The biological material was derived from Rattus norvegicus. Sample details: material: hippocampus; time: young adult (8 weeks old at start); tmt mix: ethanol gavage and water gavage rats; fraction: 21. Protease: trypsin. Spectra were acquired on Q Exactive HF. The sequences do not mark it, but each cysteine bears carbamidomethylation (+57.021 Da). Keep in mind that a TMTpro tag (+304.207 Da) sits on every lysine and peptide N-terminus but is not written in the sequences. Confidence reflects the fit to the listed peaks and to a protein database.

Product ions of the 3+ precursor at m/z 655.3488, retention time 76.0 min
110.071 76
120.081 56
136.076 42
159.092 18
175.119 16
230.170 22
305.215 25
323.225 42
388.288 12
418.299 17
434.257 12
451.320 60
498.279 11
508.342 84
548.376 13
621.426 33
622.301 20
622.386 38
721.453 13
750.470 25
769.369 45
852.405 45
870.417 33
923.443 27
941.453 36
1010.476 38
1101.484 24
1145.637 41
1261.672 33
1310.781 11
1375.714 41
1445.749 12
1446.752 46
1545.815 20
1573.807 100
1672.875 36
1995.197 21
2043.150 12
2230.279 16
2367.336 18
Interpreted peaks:
  508.342 y2
  451.320 y1
  120.081 imm(F)
  852.405 b5-H2O
  769.369 b4
  941.453 b6
  870.417 b5
  621.426 y3
  923.443 b6-H2O
  305.215 tag ion
  750.470 y4
  1101.484 b7
  622.301 b3
Suggested sequence: N(+0.98)DSFTACIELGK, probability 0.98
Mods: deamidation on N1; Molecular formula: C73[13C]14H140N16[15N]4O28S; Error: +1.4 ppm; Explained intensity: 40%; Bonds covered: 9 of 11